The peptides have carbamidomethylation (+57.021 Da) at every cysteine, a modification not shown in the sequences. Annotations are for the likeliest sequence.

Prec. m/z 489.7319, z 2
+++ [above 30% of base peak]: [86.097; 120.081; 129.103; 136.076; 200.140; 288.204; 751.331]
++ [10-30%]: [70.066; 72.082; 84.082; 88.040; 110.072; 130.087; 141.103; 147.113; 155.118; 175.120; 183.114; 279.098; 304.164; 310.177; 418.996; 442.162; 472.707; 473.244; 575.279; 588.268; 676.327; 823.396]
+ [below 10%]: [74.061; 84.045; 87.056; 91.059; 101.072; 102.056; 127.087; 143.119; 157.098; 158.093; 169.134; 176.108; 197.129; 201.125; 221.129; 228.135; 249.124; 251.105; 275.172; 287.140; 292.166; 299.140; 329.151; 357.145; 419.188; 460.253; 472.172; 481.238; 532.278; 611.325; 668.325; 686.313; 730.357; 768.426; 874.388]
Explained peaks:
y1: 147.11
y2: 310.18
y3: 473.24
y4: 588.27
y5: 751.33
b2: 228.14
y1-H2O: 129.10
y1-NH3: 130.09
y2-H2O: 292.17
a1: 87.06
a2: 200.14
YD-CO internal: 251.11
YD internal: 279.10
YDY internal: 442.16
Imm-K-NH3: 84.08
Imm-L/I: 86.10
Imm-D: 88.04
Imm-Y: 136.08
Candidates, best first: {"NIYDYYK": "firm, 99%"}
Modifications: none
Molecular formula: C47H63N9O14
Precursor error: -0.2 ppm
Intensity explained: 56%
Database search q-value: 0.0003

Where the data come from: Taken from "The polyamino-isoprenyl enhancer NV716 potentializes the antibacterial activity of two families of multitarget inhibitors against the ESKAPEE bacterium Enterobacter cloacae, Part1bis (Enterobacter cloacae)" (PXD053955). Organism: Enterobacter cloacae. The sample: strain: ATCC 23355; material: cell lysate; extract: streptavidin enrichment of click-labelled proteins. The proteins underwent trypsin digestion. The instrument was Q Exactive Plus. Charge deconvolution was applied to those fragments whose charge was readable.